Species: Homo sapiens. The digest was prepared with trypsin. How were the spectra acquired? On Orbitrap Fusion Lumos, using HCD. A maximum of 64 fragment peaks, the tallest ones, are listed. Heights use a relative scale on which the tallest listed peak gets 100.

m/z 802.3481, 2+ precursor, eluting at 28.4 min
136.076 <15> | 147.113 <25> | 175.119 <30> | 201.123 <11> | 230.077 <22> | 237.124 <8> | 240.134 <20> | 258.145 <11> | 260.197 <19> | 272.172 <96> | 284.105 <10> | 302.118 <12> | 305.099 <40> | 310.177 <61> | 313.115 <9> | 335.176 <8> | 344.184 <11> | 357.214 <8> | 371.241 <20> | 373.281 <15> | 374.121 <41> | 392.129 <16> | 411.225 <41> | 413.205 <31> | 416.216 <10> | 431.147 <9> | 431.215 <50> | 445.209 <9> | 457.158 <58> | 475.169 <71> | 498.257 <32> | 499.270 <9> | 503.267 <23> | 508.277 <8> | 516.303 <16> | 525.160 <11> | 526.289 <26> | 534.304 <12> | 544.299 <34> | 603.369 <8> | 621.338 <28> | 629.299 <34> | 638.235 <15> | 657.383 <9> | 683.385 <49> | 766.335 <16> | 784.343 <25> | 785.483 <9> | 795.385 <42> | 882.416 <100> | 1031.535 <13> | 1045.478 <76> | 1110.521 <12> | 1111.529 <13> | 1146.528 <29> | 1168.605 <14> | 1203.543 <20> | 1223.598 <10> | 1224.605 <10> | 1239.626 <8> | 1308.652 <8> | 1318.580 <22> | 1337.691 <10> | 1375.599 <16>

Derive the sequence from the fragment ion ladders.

A precursor at m/z 802.3481 with charge 2+ means a neutral mass of 1602.682 Da.

y series, reading in from the C-terminus, initial value water plus a proton (19.018):
y1 175.119: +156.101 = R
y2 272.172: +97.053 = P
y3 371.241: +99.069 = V
y4 534.304: +163.063 = Y
y5 621.338: +87.034 = S
y ion 795.385: +174.047 = a gap consistent with S + S
y ion 882.416: +87.031 = S
y ion 1045.478: +163.062 = Y
y ion 1146.528: +101.050 = T
y ion 1203.543: +57.015 = G
Final y -> MH+: 400.15 = residues left unassigned

Putting the steps together: [400.15 Da]GTYS[174.047 Da]SYVPR. This is not a full sequence.

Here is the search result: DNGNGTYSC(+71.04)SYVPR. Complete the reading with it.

DNGN weighs 400.134, for the gap of 400.15.
C(+71.04) weighs 174.046, for the gap of 174.047.
Whole peptide: calculated 1602.673 Da, measured 1602.682.

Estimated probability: 90%
Identified fragments:
882.416 → y7
272.172 → y2
1045.478 → y8
795.385 → y6
175.119 → y1
1146.528 → y9
621.338 → y5
230.077 → b2
1203.543 → y10
371.241 → y3
136.076 → Y immonium
534.304 → y4